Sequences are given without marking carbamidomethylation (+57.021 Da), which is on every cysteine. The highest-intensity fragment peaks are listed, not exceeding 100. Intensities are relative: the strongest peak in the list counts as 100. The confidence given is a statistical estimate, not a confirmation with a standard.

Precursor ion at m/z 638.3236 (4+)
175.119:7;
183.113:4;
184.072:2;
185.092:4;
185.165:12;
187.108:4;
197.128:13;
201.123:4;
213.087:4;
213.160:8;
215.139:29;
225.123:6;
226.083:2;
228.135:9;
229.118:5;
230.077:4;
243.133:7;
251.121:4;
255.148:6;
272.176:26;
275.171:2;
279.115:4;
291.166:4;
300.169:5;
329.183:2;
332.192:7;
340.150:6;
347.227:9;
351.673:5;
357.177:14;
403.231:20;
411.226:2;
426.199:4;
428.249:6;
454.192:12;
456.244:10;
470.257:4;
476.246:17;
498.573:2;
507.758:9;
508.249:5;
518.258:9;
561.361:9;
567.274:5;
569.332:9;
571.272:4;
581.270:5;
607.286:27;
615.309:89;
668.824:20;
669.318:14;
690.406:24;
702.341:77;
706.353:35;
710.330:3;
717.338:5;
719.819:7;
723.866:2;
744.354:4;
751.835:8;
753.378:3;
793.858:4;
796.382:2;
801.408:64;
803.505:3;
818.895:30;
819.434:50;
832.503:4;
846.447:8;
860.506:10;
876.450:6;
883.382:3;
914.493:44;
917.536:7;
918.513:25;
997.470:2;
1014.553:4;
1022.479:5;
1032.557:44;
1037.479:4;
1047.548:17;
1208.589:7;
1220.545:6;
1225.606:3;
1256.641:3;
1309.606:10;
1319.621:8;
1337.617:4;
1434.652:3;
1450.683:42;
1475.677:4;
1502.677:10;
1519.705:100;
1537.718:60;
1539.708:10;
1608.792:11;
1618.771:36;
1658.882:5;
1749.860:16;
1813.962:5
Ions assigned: y3 at 275.171, y4 at 332.192, y5 at 403.231, y6 at 518.258, y7 at 615.309, y8 at 702.341, y8++ at 351.673, y9 at 801.408, y10 at 914.493, b2 at 300.169, b9 at 1208.589, b10++ at 668.824, b11 at 1450.683, b12 at 1537.718, b13++ at 818.895, b14 at 1749.860, y2-NH3 at 201.123, y6-NH3++ at 251.121, b10-NH3 at 1319.621, b11-NH3++ at 717.338, b12-H2O at 1519.705, b13-H2O at 1618.771, a2 at 272.176, int(SP) at 185.092, int(VI-CO) at 185.165, int(SV) at 187.108, int(PD) at 213.087, int(VI) at 213.160
Shortlist:
1. WIKENVHDWQNSVIVSPDAGGAK (secure)
Molecular formula: C114H172N32O35
Monoisotopic mass: 2549.2663 Da
Precursor error: -0.4 ppm
Cleavages seen: 13 of 22
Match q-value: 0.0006
Source protein: ribose-phosphate diphosphokinase (NEMVEDRAFT_v1g180130, A7RNC7)
Protein positions: 154-176
Species: Nematostella vectensis
Order not fixed by the main ion series: W1-I2, K3-W9, G21-K23

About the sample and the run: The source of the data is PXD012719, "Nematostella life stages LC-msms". Origin (species): Nematostella vectensis. Digest: trypsin. Acquisition was done on Q Exactive. The peak lists were processed by MaxQuant, which moves fragments of known charge to their 1+ m/z.